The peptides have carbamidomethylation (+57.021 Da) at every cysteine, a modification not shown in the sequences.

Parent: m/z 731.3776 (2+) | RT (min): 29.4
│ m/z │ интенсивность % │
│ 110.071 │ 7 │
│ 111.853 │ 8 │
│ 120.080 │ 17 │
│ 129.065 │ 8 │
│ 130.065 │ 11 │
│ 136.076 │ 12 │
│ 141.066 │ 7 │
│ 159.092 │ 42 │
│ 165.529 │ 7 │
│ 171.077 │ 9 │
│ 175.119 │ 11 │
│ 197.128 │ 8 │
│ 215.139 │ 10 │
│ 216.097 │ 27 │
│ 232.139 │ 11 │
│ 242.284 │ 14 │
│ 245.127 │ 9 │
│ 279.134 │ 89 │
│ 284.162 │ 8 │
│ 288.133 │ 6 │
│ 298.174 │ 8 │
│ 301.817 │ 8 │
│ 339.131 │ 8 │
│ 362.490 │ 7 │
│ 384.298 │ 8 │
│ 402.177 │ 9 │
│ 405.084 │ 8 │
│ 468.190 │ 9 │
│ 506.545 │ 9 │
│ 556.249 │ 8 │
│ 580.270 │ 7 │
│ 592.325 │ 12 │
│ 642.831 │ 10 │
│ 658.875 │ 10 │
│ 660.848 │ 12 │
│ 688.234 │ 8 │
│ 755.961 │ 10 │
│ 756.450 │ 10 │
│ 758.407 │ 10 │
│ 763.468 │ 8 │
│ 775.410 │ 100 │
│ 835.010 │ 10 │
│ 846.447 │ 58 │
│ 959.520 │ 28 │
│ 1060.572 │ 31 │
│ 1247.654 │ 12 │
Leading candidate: TNWTLAPFVAEGR
Assignment confidence: 99%
Chemical formula: C67H100N18O19 | Calculated mass: 1460.7412 Da | Matched intensity: 50% | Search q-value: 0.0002 | Observed mass: 1460.741 Da | Order not shown by the fragments: T1-N2, P7-E11
Labelled peaks: 120.080 = F immonium, 159.092 = W immonium, 175.119 = y1, 197.128 = int TL-H2O, 215.139 = int TL, 216.097 = b2, 232.139 = y2, 245.127 = int PF, 288.133 = int WT, 402.177 = b3, 775.410 = y7, 846.447 = y8, 959.520 = y9, 1060.572 = y10

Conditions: Digestion of the proteins employed trypsin. Mass spectrometer Q Exactive, fragmentation HCD.